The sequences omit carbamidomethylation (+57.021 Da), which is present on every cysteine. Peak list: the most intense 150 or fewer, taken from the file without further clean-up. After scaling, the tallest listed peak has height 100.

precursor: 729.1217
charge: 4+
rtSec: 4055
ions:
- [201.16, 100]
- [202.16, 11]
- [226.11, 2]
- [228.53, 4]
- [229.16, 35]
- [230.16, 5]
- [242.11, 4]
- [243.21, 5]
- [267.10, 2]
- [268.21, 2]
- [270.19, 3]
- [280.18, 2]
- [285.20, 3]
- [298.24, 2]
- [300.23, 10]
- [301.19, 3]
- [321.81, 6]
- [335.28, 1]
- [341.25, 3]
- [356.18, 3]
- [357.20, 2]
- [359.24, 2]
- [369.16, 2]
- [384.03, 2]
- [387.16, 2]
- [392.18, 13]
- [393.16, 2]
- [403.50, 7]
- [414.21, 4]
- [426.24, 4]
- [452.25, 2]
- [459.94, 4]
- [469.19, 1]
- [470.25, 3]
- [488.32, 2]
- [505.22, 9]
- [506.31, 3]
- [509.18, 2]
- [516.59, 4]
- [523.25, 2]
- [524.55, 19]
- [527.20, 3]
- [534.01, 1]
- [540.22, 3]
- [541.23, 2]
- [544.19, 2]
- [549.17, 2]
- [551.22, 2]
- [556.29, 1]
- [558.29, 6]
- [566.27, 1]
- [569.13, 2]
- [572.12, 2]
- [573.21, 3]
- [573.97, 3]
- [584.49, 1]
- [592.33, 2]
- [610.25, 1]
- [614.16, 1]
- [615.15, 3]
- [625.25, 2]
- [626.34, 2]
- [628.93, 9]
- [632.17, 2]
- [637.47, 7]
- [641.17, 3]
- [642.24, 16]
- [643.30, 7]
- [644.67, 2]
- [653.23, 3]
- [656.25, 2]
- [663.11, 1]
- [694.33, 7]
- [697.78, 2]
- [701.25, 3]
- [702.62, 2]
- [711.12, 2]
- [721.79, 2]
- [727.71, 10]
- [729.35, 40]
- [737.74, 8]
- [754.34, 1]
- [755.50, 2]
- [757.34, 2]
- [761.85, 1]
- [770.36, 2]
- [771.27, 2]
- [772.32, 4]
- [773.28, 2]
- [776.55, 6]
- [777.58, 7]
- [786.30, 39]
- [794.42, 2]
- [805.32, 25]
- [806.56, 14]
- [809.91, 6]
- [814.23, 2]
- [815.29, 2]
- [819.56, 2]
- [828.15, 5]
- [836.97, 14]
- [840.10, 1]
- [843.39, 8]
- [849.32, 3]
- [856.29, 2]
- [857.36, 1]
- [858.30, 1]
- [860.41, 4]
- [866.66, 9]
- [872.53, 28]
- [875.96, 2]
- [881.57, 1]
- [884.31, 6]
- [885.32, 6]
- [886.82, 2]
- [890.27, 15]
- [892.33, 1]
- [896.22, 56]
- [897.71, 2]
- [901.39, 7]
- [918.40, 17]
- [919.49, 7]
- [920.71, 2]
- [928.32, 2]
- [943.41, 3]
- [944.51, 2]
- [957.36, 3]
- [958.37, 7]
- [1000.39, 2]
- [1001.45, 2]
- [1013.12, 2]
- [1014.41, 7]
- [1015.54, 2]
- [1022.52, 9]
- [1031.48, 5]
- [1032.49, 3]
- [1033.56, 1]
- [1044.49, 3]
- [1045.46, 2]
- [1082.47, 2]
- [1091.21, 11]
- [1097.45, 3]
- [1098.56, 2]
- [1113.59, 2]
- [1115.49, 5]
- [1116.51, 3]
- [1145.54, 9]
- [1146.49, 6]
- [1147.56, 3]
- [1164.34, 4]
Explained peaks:
- 201.16: a2
- 229.16: b2
- 300.23: b3
- 387.16: b4
- 392.18: y3
- 393.16: y3 M+1
- 505.22: y4
- 506.31: y4 M+1
- 524.55: y13+++
- 625.25: y5-NH3
- 642.24: y5
- 643.30: y5 M+1
- 786.30: y13++
- 805.32: y6
- 843.39: a8 or y21+++
- 896.22: y23+++
- 918.40: y7
- 919.49: y7 M+1
- 1000.39: b9
- 1001.45: b9 M+1
- 1031.48: y8
- 1032.49: y8 M+1
- 1145.54: y9
- 1146.49: y9 M+1
Peptide: DLASTVFHELETPSIQNLIYHIGCR
Confidence: 0.99
Molecular formula: C129H201N35O40S
Mass error: +3.0 ppm
Matched intensity: 44%
Cleavages seen: 12 of 24
Protein match: Uric acid degradation bifunctional protein PucL (pucL, O32141)
Position in protein: 400-424
Neutral mass: 2912.458 Da

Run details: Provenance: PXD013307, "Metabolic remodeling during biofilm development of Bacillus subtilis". Species of origin: Bacillus subtilis subsp. subtilis NCIB 3610 = ATCC 6051 = DSM 10. Sample conditions: strain: NCIB 3610; material: pellicle biofilm cells; time: 28 h. The sample was digested using trypsin. Fragmentation technique: HCD. The fragment scans are low resolution (about ±0.5 m/z).